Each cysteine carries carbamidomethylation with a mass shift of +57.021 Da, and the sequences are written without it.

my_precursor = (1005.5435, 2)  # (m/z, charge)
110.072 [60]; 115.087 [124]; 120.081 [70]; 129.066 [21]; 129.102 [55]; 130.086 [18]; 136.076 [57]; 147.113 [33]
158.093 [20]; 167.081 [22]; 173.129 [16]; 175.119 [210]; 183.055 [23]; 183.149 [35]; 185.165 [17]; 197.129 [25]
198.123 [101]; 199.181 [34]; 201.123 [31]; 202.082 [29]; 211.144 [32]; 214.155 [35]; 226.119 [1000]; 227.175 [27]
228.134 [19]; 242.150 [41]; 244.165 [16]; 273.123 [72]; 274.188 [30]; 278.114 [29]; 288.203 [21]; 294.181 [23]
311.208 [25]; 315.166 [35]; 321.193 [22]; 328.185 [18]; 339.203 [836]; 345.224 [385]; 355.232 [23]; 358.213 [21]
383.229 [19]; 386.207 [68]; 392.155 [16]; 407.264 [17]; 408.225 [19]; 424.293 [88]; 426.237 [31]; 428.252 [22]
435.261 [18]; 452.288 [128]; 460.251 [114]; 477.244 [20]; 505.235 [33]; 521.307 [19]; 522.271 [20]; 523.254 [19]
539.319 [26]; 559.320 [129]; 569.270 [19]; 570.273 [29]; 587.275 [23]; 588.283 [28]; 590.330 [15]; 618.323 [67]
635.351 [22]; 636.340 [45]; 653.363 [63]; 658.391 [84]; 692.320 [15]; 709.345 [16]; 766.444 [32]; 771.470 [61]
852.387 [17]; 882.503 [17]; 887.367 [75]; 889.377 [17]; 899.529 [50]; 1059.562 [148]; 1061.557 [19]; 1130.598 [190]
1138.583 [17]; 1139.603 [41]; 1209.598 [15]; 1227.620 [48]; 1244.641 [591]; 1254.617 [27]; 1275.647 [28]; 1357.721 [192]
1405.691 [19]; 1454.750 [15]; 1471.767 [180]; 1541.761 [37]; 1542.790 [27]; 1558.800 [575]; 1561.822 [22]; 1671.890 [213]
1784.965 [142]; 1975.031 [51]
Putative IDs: {"PQLISNINACQLVVDAVR": "confident"}
Modifications: only the fixed ones
Molecular formula: C86H148N26O27S
Monoisotopic mass: 2009.0728 Da
Matched intensity: 79%
Backbone bonds with an ion: 16 of 17
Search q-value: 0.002
Neutral mass: 2009.072 Da
Stretches of unproven order: P1-Q2
Peak labels:
- 158.093: y1-NH3
- 173.129: int IS-CO
- 175.119: y1
- 198.123: a2
- 199.181: int LI-CO
- 201.123: int IS
- 202.082: int SN
- 214.155: int QL-CO
- 226.119: b2
- 227.175: int LI
- 228.134: int NI
- 242.150: int QL
- 274.188: y2
- 311.208: a3
- 315.166: int ISN
- 321.193: b3-H2O
- 339.203: b3
- 345.224: y3
- 355.232: int QLI
- 424.293: a4
- 428.252: int LISN
- 435.261: b4-NH3
- 452.288: b4
- 460.251: y4
- 521.307: b5-H2O
- 539.319: b5
- 559.320: y5
- 635.351: b6-H2O
- 636.340: b6-NH3
- 653.363: b6
- 658.391: y6
- 766.444: b7
- 771.470: y7
- 882.503: y8-NH3
- 899.529: y8
- 1059.562: y9
- 1130.598: y10
- 1227.620: y11-NH3
- 1244.641: y11
- 1357.721: y12
- 1454.750: y13-NH3
- 1471.767: y13
- 1541.761: y14-NH3
- 1558.800: y14
- 1671.890: y15
- 1784.965: y16

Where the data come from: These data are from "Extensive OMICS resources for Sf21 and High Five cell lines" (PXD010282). The study covers Spodoptera frugiperda and Trichoplusia ni. Digested with trypsin. Peaks come from MaxQuant's processed lists, in which most multiply charged fragments are given as 1+.